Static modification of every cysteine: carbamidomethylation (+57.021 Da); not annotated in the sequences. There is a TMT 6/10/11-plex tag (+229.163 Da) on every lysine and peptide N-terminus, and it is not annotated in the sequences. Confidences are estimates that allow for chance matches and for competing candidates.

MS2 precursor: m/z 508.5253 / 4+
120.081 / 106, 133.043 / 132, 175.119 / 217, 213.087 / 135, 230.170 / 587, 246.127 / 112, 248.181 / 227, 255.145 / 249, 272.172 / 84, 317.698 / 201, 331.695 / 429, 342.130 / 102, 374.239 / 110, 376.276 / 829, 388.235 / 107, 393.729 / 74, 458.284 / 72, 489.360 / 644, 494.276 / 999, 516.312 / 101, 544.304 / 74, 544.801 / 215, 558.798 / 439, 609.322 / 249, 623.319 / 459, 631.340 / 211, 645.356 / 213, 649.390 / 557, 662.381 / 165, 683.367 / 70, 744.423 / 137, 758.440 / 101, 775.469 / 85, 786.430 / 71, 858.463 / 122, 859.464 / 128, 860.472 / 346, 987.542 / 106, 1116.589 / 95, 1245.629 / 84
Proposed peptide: RFEIPDEEHCLK, probability 99%
Elemental formula: C84[13C]8H145N21[15N]2O26S
Calculated mass: 2030.0661 Da
Precursor mass error: +3.0 ppm
Share of listed intensity explained: 69%
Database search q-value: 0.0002
Source protein: Inositol polyphosphate 5-phosphatase OCRL (OCRL, Q01968)
Residues: 95-106
Organism: Homo sapiens
Neutral mass: 2030.072 Da
Residues whose order the peaks leave open: R1-E3, P5-D6
Ion assignments:
immonium F	120.081
immonium C(cam)	133.043
int. PD	213.087
intact tag	230.170
b3++	331.695
int. PDE	342.130
y1	376.276
b4++	388.235
y4++	393.729
y2	489.360
b6++	494.276
b2-NH3	516.312
b7++	558.798
b8++	623.319
b3-NH3	645.356
y3	649.390
b3	662.381
b4-NH3	758.440
b4	775.469
b6	987.542
b7	1116.589
b8	1245.629

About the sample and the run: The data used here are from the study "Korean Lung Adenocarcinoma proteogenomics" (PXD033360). Species of origin: Homo sapiens. Experimental condition: material: lung tissue; clinical group: never-smoker lung adenocarcinoma without EGFR or ALK alteration; extract: tryptic peptides, high-pH reversed-phase fraction, global proteome; fraction: 9. Enzyme used for proteolysis: trypsin. Instrument: Q Exactive, HCD.